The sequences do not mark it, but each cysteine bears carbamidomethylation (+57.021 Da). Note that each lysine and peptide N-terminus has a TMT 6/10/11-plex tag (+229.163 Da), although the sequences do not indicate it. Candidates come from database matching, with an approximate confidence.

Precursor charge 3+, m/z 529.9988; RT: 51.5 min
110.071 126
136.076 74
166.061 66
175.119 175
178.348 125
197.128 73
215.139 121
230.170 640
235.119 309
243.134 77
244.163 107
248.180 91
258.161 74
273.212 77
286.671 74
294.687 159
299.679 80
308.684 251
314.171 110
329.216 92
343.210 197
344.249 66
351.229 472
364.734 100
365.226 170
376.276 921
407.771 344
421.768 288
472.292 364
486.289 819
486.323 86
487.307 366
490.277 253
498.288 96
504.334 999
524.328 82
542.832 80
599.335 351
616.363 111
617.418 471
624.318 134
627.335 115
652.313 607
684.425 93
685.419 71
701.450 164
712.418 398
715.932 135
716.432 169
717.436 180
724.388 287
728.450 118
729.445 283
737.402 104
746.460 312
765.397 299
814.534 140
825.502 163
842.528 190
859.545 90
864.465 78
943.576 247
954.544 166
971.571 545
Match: RETLLEIQK (confidence 0.99)
Modified residues: only the fixed ones
Monoisotopic mass: 1586.9761 Da
Share of listed intensity explained: 61%
Cleavages seen: 7 of 8
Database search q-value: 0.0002
Protein: Chloride channel CLIC-like protein 1 (CLCC1, Q96S66)
Location: 131-139
Protein's organism: Homo sapiens
Measured neutral mass: 1586.975 Da
Order taken from the database: R1-E2
Marked peaks:
110.071 126 none
136.076 74 none
166.061 66 none
175.119 175 none
178.348 125 none
197.128 73 int TL-18
215.139 121 int TL
230.170 640 cleaved tag
235.119 309 none
243.134 77 int LE
244.163 107 none
248.180 91 none
258.161 74 b2(2+)
273.212 77 none
286.671 74 none
294.687 159 none
299.679 80 b3-18(2+)
308.684 251 b3(2+)
314.171 110 none
329.216 92 none
343.210 197 none
344.249 66 none
351.229 472 none
364.734 100 none
365.226 170 b4(2+)
376.276 921 y1
407.771 344 none
421.768 288 b5(2+)
472.292 364 none
486.289 819 b6(2+)
486.323 86 y2-18
487.307 366 y2-17
490.277 253 none
498.288 96 b2-17
504.334 999 y2
524.328 82 precursor-17(3+)
542.832 80 b7(2+)
599.335 351 b3-17
616.363 111 b3
617.418 471 y3
624.318 134 none
627.335 115 none
652.313 607 none
684.425 93 none
685.419 71 none
701.450 164 a4
712.418 398 b4-17
715.932 135 none
716.432 169 none
717.436 180 none
724.388 287 none
728.450 118 y4-18
729.445 283 b4
737.402 104 none
746.460 312 y4
765.397 299 none
814.534 140 a5
825.502 163 b5-17
842.528 190 b5
859.545 90 y5
864.465 78 none
943.576 247 a6
954.544 166 b6-17
971.571 545 b6

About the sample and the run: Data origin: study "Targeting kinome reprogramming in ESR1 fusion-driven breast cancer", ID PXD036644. Species in the dataset: Homo sapiens and Mus musculus. Proteins were subjected to digestion with trypsin. Measured on LTQ Orbitrap (HCD).